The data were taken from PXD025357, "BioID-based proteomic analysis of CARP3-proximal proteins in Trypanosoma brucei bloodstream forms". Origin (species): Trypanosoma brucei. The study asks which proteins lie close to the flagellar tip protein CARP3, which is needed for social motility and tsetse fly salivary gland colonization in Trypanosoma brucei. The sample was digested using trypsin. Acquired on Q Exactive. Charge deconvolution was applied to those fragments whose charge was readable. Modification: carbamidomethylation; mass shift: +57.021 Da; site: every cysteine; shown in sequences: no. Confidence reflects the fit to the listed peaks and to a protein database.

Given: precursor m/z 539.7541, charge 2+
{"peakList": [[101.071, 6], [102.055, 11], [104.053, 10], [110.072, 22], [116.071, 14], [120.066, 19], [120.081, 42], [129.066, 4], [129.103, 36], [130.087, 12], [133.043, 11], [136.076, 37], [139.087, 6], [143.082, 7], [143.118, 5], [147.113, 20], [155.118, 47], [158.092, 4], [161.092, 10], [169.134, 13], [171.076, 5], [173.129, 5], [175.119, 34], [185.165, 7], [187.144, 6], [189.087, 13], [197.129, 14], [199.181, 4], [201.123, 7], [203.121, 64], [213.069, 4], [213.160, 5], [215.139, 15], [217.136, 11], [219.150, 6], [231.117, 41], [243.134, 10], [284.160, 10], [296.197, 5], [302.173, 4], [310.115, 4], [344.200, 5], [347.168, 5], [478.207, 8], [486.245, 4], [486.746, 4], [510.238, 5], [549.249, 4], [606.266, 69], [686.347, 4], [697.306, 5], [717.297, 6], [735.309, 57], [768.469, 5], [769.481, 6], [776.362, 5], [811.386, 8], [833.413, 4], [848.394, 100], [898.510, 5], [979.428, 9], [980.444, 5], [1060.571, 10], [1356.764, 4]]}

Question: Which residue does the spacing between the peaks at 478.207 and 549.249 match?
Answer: The peaks are 71.042 apart, matching alanine (A) with residue mass 71.037.

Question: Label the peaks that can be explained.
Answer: y1 +R (175.12); y3 +GD (347.17); y4 +M (478.21); y5 +A (549.25); y6 +G (606.27); y7 +E (735.31); y8 +L (848.39); y9 +M (979.43); b2 +VM (231.12); b3 +L (344.20); y1-NH3 (158.09); y7-H2O (717.30); a2 (203.12); internal-GA-CO (101.07); internal-GA (129.07); internal-LE-CO (215.14); internal-LE (243.13); Imm-E (102.06); Imm-M (104.05)

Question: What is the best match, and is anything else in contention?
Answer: VMLEGAMGDR
Reliability: secure
Next best: nothing close

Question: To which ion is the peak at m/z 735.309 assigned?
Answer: The peak at m/z 735.309 is assigned to y7, which represents the last 7 residues (EGAMGDR), charge 1+.

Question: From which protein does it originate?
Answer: Replication protein A subunit (Tb11.01.0870, Q384B5), residues 319 to 328.

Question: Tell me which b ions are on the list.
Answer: b2 and b3.

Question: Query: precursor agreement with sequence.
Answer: Theory gives m/z 539.7546; the error is then -1.0 ppm.